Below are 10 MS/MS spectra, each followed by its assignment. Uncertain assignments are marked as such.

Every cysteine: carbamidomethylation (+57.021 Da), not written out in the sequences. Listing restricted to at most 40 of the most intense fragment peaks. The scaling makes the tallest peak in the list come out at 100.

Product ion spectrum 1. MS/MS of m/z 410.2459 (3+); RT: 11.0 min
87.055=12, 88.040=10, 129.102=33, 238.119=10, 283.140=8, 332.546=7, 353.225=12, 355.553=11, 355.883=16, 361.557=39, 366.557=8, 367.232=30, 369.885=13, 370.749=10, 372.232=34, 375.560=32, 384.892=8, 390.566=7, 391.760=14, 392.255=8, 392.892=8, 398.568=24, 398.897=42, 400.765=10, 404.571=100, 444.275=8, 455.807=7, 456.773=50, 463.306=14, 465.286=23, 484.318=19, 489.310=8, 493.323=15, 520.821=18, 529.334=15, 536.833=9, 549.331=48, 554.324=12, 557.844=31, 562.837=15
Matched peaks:
mz,ion
465.286,y7^2+
529.334,y8^2+
353.225,y8^3+
557.844,y9^2+
372.232,y9^3+
456.773,y7-17^2+
520.821,y8-17^2+
549.331,y9-17^2+
283.140,b3-17
87.055,a1
404.571,parent-17^3+
Sequence: NGKISRLRRE [0.90]
PTMs: none | Molecular formula: C50H93N21O15

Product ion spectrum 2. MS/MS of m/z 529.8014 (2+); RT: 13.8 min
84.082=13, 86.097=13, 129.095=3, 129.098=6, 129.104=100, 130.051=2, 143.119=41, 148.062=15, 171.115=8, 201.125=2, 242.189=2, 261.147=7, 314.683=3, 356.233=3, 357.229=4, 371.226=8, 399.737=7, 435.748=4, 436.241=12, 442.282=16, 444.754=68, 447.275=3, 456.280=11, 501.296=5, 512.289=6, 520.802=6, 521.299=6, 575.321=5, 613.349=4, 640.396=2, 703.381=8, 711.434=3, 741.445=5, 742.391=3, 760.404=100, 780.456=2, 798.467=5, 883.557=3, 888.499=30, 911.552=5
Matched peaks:
mz,ion
148.062,y1
261.147,y2
575.321,y5
703.381,y6
760.404,y7
888.499,y8
444.754,y8^2+
501.296,y9^2+
171.115,b2
356.233,b4
640.396,b6
711.434,b7
798.467,b8
399.737,b8^2+
911.552,b9
456.280,b9^2+
130.051,y1-18
742.391,y7-18
435.748,y8-18^2+
436.241,y8-17^2+
780.456,b8-18
447.275,b9-18^2+
143.119,a2
883.557,a9
520.802,parent-18^2+
521.299,parent-17^2+
201.125,internal-SL
242.189,internal-LK
84.082,imm K-17
86.097,imm L/I
Sequence: GLKGQRASLE [0.99]
PTMs: none | Molecular formula: C44H79N15O15

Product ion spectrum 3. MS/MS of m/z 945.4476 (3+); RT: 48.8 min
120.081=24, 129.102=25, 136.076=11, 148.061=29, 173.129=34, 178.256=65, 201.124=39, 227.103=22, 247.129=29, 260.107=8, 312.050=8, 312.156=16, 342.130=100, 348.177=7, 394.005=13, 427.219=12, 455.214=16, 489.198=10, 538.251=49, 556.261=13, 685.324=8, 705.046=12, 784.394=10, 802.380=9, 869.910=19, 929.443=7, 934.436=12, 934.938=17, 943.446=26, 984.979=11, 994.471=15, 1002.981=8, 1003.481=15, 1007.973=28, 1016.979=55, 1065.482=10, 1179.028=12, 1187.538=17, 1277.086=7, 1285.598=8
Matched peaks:
mz,ion
148.061,y1
247.129,y2
348.177,y3
802.380,y7
260.107,b2
869.910,b15^2+
943.446,b16^2+
1016.979,b17^2+
1187.538,b20^2+
556.261,b5-18
685.324,b6-17
784.394,b7-17
934.436,b16-18^2+
934.938,b16-17^2+
1007.973,b17-18^2+
1179.028,b20-17^2+
1285.598,b22-18^2+
342.130,internal-PED
455.214,internal-PEDI
489.198,internal-FPED
120.081,imm F
Sequence: QMAKDKVSLTCM(ox)ITDFFPEDITVE [0.90]
PTMs: oxidation on M12 | Molecular formula: C123H196N28O42S3

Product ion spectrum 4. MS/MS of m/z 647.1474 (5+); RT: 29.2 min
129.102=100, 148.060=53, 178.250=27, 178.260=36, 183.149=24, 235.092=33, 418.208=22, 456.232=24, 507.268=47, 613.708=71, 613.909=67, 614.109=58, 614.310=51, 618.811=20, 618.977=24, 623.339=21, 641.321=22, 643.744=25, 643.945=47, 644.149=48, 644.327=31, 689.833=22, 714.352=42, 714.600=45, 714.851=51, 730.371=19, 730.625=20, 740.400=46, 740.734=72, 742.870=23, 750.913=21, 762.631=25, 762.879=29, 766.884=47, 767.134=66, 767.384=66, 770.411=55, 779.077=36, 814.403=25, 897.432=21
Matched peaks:
mz,ion
148.060,y1
235.092,y2
623.339,y5
770.411,y6
507.268,y8^2+
614.310,y10^2+
740.400,b20^3+
643.744,parent-17^5+
643.945,parent-17^5+ isotope
644.149,parent-17^5+ 2nd isotope
740.734,b20^3+ isotope
Sequence: (pyro)-QQSKVQNKGQGKPREKSIVDDKFFKLSE [0.60]; or anything else [0.40]

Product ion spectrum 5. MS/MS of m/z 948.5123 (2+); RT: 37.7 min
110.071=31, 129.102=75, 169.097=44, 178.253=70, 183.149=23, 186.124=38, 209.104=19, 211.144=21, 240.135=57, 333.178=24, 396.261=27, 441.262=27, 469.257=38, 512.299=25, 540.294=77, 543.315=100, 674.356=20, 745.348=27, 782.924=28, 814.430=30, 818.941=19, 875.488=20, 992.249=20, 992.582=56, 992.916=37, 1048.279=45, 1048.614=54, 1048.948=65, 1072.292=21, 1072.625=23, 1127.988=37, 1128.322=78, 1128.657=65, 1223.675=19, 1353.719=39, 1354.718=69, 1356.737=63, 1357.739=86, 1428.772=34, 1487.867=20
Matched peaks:
mz,ion
333.178,y3
543.315,y5
674.356,y6
1356.737,y12
782.924,y14^2+
469.257,b4
540.294,b5
1353.719,b12
441.262,a4
512.299,a5
396.261,internal-PLGK
110.071,imm H
1357.739,y12 isotope
Sequence: FLAHAPTKGLWMPLGKE [0.90]
PTMs: none | Molecular formula: C90H138N22O21S

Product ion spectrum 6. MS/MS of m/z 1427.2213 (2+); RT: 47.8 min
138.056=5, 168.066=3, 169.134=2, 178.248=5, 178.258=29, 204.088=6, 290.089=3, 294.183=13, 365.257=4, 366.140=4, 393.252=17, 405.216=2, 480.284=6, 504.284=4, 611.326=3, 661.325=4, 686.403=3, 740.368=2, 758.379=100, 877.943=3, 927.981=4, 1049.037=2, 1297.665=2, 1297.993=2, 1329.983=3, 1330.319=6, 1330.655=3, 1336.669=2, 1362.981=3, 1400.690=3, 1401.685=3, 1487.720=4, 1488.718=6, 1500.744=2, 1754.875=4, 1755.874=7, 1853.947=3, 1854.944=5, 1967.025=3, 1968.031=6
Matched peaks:
mz,ion
661.325,y6
758.379,y7
686.403,b6
1400.690,b13
1487.720,b14
1754.875,b17
877.943,b17^2+
1853.947,b18
1967.025,b19
740.368,y7-18
294.183,b3-18
393.252,internal-PPVV
480.284,internal-PPVVS
611.326,internal-PPVVSM
1401.685,b13 isotope
1488.718,b14 isotope
1755.874,b17 isotope
1854.944,b18 isotope
1968.031,b19 isotope
Sequence: LPTRAFGPSETNESPAVVLEPPVVSME [0.90]
PTMs: none | Molecular formula: C126H201N31O42S

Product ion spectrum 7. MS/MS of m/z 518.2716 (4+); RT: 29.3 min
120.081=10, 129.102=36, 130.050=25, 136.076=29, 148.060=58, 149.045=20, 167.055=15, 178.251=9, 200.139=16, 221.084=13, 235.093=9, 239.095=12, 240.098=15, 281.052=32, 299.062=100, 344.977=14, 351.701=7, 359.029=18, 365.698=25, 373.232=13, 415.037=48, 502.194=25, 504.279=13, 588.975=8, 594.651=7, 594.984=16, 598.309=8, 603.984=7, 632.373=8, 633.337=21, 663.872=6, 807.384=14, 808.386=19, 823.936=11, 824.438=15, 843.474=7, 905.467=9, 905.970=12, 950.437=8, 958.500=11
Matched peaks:
mz,ion
148.060,y1
633.337,b5
365.698,b6^2+
843.474,b7
958.500,b8
823.936,b14^2+
905.467,b15^2+
603.984,b15^3+
130.050,y1-18
120.081,imm F
136.076,imm Y
824.438,b14^2+ isotope
905.970,b15^2+ isotope
Sequence: LYREAPIDKKGNFNYIE [0.90]
PTMs: none | Molecular formula: C95H144N24O28

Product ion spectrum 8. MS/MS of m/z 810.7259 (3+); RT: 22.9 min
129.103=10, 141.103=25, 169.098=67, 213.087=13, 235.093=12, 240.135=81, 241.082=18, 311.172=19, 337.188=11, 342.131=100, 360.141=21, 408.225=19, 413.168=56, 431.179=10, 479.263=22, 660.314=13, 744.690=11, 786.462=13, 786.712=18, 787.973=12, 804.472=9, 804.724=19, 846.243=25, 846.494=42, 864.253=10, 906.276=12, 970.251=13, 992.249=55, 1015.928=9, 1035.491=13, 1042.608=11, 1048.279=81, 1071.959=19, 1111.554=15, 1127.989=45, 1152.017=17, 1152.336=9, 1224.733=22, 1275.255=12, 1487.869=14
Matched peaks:
mz,ion
1035.491,y8
660.314,y10^2+
1111.554,b9
804.724,parent-18^3+
Sequence: KYYTRLGNDFHTNKRVCEE [0.60]; or anything else [0.40]

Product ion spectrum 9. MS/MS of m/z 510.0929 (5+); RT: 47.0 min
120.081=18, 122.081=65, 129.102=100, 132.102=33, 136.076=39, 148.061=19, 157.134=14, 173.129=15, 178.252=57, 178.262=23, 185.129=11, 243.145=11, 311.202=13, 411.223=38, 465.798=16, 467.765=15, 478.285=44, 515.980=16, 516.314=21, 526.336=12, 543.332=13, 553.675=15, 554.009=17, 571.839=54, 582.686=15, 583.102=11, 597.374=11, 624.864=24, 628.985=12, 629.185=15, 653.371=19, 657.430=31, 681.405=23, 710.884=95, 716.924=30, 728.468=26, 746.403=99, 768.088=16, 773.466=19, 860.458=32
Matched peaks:
mz,ion
132.102,y1
657.430,y6
728.468,y7
129.102,b2^2+
465.798,b8^2+
571.839,b10^2+
653.371,b11^2+
710.884,b12^2+
746.403,b13^2+
860.458,b15^2+
768.088,b21^3+
157.134,internal-LA-28
185.129,internal-LA
243.145,internal-NK
136.076,imm Y
Sequence: KKAYVRLAPDYDALDVANKIGII [0.99]
PTMs: none | Molecular formula: C117H192N30O33

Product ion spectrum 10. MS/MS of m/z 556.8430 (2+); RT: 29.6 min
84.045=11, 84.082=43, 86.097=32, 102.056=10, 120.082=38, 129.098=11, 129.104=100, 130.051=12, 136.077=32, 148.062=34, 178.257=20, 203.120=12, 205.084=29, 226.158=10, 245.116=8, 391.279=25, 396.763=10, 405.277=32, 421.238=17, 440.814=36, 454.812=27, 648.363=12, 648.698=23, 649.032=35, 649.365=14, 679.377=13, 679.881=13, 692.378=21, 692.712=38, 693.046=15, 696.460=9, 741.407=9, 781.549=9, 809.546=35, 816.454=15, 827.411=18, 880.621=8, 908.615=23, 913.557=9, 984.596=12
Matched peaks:
mz,ion
148.062,y1
205.084,y2
913.557,y8
984.596,y9
696.460,b6
809.546,b7
405.277,b7^2+
908.615,b8
454.812,b8^2+
130.051,y1-18
396.763,b7-17^2+
781.549,a7
880.621,a8
84.045,imm E-18
84.082,imm K-17
86.097,imm L/I
102.056,imm E
Sequence: KALRLNLVGE [0.99]
PTMs: none | Molecular formula: C49H89N15O14

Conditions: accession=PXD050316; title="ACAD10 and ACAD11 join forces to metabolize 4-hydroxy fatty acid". Taxon: Homo sapiens. HA/SBP-tagged ACAD10 affinity-purified from HepG2 lysate with anti-HA or streptavidin beads; S-Trap digestion with trypsin/LysC; nano-LC reversed-phase C18 gradient; Orbitrap Fusion Lumos DDA with HCD, Orbitrap MS1/MS2; Proteome Discoverer Sequest search. Experimental condition: material: cell lysate affinity pull-down; extract: anti-HA pull-down. MS instrument: Orbitrap Fusion Lumos | fragmentation: HCD.